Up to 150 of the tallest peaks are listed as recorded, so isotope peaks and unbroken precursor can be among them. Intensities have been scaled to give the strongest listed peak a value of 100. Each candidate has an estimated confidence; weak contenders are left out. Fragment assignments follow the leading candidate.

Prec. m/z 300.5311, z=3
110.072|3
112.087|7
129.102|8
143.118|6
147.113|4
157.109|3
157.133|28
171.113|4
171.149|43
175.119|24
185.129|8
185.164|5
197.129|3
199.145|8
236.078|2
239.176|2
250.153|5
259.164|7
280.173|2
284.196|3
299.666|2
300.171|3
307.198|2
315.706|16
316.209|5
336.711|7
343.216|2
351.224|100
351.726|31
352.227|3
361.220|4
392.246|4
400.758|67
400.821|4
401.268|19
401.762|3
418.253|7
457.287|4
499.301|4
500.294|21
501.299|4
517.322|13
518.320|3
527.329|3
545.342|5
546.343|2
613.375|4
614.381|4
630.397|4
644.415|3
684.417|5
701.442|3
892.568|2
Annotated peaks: y1 175.119, y3 418.253, y4 517.322, y4(2+) 259.164, y5(2+) 315.706, y6 701.442, y6(2+) 351.224, y7(2+) 400.758, b2 199.145, y1-H2O 157.109, y4-NH3 500.294, y5-NH3 613.375, y6-NH3 684.417, y7-NH3(2+) 392.246, a2 171.149, internal VA-CO 143.118, internal AI-CO 157.133, internal VA 171.113, internal AI 185.129, internal VAI 284.196, imm(R-NH3) 112.087, y5(2+)+i 316.209, y6(2+)+i 351.726, y6(2+)+2i 352.227, y4-NH3+i 501.299, y4+i 518.320
Best hit: VVAIVSRR
Chance of being right: 0.99
Could also be: none
Mods: none | Formula: C39H74N14O10 | Calculated mass: 898.5712 Da | Mass error: +0.3 ppm | Matched intensity: 79% | Order not fixed by the main ion series: S6-R7

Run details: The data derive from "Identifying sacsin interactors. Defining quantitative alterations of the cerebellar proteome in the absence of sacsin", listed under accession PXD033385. Species listed for the study: Homo sapiens and Mus musculus. Sample conditions: strain: C57BL/6; material: cerebellum; genotype: Sacs knockout; extract: whole tissue lysate (8 M urea); method: Orbitrap Exploris 480. Proteins were subjected to digestion with trypsin. Frag. method: HCD.